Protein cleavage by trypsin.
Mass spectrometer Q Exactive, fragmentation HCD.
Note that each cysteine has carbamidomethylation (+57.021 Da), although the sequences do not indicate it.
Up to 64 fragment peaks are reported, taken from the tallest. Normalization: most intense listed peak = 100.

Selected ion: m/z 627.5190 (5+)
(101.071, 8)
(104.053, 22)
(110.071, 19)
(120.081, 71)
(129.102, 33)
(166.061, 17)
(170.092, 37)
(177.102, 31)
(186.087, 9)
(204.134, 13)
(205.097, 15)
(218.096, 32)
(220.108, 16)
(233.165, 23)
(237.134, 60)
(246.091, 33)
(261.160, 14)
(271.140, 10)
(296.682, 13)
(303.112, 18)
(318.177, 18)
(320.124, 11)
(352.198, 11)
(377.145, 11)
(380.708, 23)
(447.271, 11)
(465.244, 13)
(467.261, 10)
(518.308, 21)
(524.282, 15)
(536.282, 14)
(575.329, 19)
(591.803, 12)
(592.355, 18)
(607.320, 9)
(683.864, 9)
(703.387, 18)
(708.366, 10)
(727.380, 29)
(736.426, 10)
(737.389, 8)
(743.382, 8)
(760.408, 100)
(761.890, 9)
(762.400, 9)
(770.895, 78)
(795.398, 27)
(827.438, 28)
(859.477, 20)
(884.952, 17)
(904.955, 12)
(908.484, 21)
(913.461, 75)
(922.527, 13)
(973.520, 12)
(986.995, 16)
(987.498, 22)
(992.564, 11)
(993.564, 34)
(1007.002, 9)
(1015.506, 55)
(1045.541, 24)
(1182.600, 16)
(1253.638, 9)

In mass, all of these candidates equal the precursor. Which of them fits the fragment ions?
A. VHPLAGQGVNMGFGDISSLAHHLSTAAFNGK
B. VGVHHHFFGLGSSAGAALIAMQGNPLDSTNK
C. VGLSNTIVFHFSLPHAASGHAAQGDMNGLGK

Answer A: VHPLAGQGVNMGFGDISSLAHHLSTAAFNGK. b and y ions matched in the spectrum: 30 for A, 1 for B and 1 for C.

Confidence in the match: 99%
Peaks accounted for: 204.13 = y2, 318.18 = y3, 465.24 = y4, 536.28 = y5, 607.32 = y6, 708.37 = y7, 795.40 = y8, 908.48 = y9, 1045.54 = y10, 1182.60 = y11, 591.80 = y11++, 1253.64 = y12, 683.86 = y13++, 727.38 = y14++, 770.90 = y15++, 827.44 = y16++, 884.95 = y17++, 913.46 = y18++, 987.00 = y19++, 1015.51 = y20++, 237.13 = b2, 447.27 = b4, 518.31 = b5, 575.33 = b6, 703.39 = b7, 352.20 = b7++, 760.41 = b8, 380.71 = b8++, 859.48 = b9, 973.52 = b10, 129.10 = y1-H2O, 761.89 = y15-H2O++, 904.96 = y18-NH3++, 1007.00 = y20-NH3++, 743.38 = b8-NH3, 177.10 = GF-CO internal, 186.09 = GQ internal, 205.10 = GF internal, 218.10 = NM-CO internal, 246.09 = NM internal, 271.14 = GVN internal, 303.11 = NMG internal, 320.12 = FGD internal, 377.15 = GFGD internal, 467.26 = PLAGQ internal, 524.28 = PLAGQG internal, 101.07 = immonium Q, 104.05 = immonium M, 110.07 = immonium H, 120.08 = immonium F, 987.50 = y19++ M+1